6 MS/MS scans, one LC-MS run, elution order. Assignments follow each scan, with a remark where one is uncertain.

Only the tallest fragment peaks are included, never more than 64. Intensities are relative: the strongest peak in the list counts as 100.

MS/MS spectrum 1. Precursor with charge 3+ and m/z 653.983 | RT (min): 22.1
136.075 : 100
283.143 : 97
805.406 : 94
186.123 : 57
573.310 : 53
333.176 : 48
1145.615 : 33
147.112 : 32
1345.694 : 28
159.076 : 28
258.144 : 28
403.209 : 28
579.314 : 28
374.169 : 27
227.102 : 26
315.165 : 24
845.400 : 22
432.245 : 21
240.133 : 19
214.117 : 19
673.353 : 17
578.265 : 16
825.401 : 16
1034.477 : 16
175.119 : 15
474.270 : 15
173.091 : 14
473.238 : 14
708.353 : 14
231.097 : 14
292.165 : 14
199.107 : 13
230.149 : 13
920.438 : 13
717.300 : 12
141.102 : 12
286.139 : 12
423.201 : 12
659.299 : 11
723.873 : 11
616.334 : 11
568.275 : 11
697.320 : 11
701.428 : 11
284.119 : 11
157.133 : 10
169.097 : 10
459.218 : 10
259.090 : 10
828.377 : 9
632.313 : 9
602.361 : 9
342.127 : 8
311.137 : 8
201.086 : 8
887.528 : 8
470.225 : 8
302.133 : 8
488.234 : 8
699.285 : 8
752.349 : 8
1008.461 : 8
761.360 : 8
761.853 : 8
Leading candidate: FYKEETKNDPEFVE(+57.02)K
Conf.: 0.90
Labelled peaks:
  136.075 immonium Y
  147.112 y1+
  199.107 int(PE-CO)
  227.102 int(PE)
  230.149 int(TK)
  231.097 int(ET)
  240.133 int(KE-H2O)
  258.144 int(KE)
  259.090 int(EE)
  283.143 a2+
  286.139 int(VE(+57.02))
  292.165 int(YK)
  311.137 b2+
  315.165 y2-H2O+
  333.176 y2+
  342.127 int(DPE)
  374.169 int(PEF)
  403.209 y6++
  432.245 y3+
  459.218 int(TKND)
  473.238 int(PEFV)
  488.234 int(KEET)
  568.275 b4+
  578.265 b9++
  579.314 y4+
  632.313 y10++
  659.299 int(PEFVE(+57.02))
  697.320 b5+
  708.353 y5+
  752.349 y12-H2O++
  761.360 y12++
  805.406 y6+
  825.401 y13++
  920.438 y7+
  1034.477 y8+

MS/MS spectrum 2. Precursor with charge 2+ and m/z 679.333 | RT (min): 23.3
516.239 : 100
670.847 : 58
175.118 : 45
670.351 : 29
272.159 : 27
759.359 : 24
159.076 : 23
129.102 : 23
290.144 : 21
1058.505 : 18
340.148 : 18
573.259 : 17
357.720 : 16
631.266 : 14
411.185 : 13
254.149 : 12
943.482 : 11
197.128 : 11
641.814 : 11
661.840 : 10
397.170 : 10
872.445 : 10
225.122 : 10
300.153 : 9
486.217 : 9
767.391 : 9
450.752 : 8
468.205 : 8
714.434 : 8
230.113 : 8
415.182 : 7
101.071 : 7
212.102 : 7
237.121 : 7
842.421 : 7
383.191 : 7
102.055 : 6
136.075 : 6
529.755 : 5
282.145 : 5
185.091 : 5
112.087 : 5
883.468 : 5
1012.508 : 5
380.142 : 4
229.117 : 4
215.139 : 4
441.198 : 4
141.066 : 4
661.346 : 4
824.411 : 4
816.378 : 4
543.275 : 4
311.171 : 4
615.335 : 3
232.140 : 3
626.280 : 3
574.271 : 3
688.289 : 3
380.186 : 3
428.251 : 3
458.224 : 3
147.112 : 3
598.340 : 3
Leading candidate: E(+57.02)LDAIKDPEDR
Conf.: 0.45
Next best: (+57.02)-ELDAIKDPEDR 0.20
The peaks do not settle the modification site.
Labelled peaks, taking the likeliest candidate:
  102.055 immonium E
  112.087 immonium R-NH3
  159.076 a1+
  175.118 y1+
  229.117 int(LD)
  272.159 a2+
  282.145 b2-H2O+
  290.144 y2+
  300.153 b2+
  380.186 y6++
  397.170 b3-H2O+
  415.182 b3+
  428.251 int(DAIK)
  458.224 a4+
  468.205 b4-H2O+
  486.217 b4+
  516.239 y4+
  529.755 y9++
  631.266 y5+
  759.359 y6+
  824.411 b7-H2O+
  842.421 b7+
  872.445 y7+
  943.482 y8+
  1058.505 y9+

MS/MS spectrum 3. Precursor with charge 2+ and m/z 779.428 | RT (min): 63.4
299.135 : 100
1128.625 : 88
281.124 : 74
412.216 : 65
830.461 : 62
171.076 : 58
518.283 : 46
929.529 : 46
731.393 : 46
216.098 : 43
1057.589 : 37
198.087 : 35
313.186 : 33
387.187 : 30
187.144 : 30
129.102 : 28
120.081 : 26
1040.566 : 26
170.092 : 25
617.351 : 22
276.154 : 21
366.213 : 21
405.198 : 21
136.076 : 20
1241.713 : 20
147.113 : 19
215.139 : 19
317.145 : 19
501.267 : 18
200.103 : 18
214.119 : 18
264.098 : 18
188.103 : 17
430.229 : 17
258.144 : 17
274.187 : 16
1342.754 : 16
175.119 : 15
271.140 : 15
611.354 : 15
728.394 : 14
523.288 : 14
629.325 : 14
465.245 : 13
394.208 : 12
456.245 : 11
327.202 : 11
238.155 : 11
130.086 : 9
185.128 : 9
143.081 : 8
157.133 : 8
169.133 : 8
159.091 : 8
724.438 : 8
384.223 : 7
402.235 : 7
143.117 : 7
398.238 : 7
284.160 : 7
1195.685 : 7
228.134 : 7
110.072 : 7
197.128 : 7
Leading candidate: (+57.02)-ASTIAQVVNVLEEK
Conf.: 0.70
Labelled peaks:
  129.102 y1-H2O+
  130.086 y1-NH3+
  147.113 y1+
  157.133 int(IA-CO)
  185.128 int(IA)
  187.144 int(TI-CO)
  188.103 a2+
  197.128 int(TI-H2O)
  198.087 b2-H2O+
  200.103 int(AQ)
  214.119 int(VN)
  215.139 int(TI)
  216.098 b2+
  228.134 int(QV)
  258.144 y2-H2O+
  276.154 y2+
  299.135 b3-H2O+
  313.186 int(IAQ)
  317.145 b3+
  327.202 int(QVV)
  387.187 y3-H2O+
  398.238 int(AQVV)
  402.235 a4+
  405.198 y3+
  412.216 b4-H2O+
  430.229 b4+
  456.245 int(NVLE)
  501.267 b5+
  518.283 y4+
  617.351 y5+
  629.325 b6+
  728.394 b7+
  731.393 y6+
  830.461 y7+
  929.529 y8+
  1040.566 b10+
  1057.589 y9+
  1128.625 y10+
  1241.713 y11+
  1342.754 y12+

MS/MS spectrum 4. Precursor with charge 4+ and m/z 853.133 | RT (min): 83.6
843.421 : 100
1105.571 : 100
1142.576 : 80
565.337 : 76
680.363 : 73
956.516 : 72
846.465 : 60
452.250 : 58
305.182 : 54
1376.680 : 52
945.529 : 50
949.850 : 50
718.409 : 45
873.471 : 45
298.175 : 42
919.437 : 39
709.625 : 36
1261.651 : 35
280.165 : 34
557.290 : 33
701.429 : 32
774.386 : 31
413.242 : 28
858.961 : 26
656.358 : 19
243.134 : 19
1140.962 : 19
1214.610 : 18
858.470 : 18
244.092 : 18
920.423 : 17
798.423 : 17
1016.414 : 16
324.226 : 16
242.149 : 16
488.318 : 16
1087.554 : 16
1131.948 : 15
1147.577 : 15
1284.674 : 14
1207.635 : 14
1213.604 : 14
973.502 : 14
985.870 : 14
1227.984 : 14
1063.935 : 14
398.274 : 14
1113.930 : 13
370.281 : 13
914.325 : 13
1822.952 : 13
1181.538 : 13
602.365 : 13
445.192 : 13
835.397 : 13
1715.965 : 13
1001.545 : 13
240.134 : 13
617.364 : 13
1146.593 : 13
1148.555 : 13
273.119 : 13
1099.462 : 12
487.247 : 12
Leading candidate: KVAVFGVGDQQSYGDNFC(+57.02)DAAGELYDLFSAK and a potassium ion in place of a proton (+37.956 Da), position not fixed by the fragments
Conf.: 0.40
Labelled peaks:
  305.182 y3+
  370.281 a4+
  398.274 b4+
  452.250 y4+
  565.337 y5+
  602.365 b6+
  680.363 y6+
  701.429 b7+
  843.421 y7+
  873.471 b9+
  956.516 y8+
  1001.545 b10+
  1131.948 y20-H2O++
  1140.962 y20++
  1142.576 y10+
  1213.604 y11+
  1214.610 y11+ M+1

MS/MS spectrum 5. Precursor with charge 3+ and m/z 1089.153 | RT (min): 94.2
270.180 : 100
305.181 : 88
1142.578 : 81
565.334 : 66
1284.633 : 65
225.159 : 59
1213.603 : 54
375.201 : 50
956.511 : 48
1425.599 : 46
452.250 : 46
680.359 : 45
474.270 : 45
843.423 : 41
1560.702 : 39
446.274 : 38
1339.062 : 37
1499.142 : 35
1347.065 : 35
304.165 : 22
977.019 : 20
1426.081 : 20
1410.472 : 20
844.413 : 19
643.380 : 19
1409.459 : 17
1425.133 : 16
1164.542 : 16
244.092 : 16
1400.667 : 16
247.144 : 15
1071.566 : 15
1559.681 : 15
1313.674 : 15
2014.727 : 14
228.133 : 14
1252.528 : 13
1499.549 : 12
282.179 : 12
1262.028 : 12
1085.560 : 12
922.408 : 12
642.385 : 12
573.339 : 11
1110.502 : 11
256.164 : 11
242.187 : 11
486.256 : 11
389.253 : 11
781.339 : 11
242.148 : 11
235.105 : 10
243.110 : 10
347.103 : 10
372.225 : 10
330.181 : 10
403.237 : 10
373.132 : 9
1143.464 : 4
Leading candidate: VAVFGVGDQQSYGDNFC(+57.02)DAAGELYDLFSAK with a sodium ion in place of a proton (+21.982 Da); the site is not settled
Conf.: 0.90
Labelled peaks:
  235.105 int(FS)
  242.187 a3+
  247.144 int(VF)
  270.180 b3+
  304.165 int(VFG)
  305.181 y3+
  347.103 int(C(+57.02)DA)
  375.201 int(AVFG)
  403.237 int(VFGV)
  446.274 a5+
  452.250 y4+
  474.270 b5+
  565.334 y5+
  573.339 b6+
  680.359 y6+
  843.423 y7+
  956.511 y8+
  1085.560 y9+
  1110.502 b11+
  1142.578 y10+
  1213.603 y11+
  1284.633 y12+
  1347.065 y24++
  1559.681 b15+

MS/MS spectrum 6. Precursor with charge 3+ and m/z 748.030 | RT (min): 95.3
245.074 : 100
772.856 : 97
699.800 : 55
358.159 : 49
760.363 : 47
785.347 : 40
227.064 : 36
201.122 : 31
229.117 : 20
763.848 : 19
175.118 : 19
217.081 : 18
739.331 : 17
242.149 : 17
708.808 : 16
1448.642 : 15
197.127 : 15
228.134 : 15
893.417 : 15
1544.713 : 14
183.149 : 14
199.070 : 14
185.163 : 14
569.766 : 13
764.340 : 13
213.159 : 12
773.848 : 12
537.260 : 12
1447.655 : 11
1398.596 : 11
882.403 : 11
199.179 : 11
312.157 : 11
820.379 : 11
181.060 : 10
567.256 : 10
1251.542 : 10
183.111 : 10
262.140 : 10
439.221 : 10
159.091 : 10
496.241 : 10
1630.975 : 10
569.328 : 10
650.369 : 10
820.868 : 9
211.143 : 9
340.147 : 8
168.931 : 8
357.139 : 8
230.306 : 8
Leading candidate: EDLVGAIPPVGFFDPLGFADK with a calcium ion in place of two protons (+37.947 Da); the site is not settled
Conf.: 0.40
Labelled peaks:
  183.149 int(IP-CO)
  185.163 int(LV-CO)
  197.127 int(PV)
  201.122 int(DL-CO)
  211.143 int(IP)
  213.159 int(LV)
  217.081 a2+
  227.064 b2-H2O+
  228.134 int(VGA)
  229.117 int(DL)
  242.149 int(GAI)
  245.074 b2+
  262.140 y2+
  340.147 b3-H2O+
  358.159 b3+
  439.221 b4-H2O+
  496.241 b5-H2O+
  537.260 y5+
  763.848 y14-H2O++
  764.340 y14-NH3++
  772.856 y14++
  820.379 y15-H2O++
  893.417 y17++
  1251.542 y11+
  1447.655 y13+
  1544.713 y14+

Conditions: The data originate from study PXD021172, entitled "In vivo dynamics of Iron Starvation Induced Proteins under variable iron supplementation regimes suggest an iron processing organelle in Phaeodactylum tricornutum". Sampled organism(s): Phaeodactylum tricornutum. The sample: material: cells. Digestion enzyme: trypsin. Instrument | Q Exactive Plus.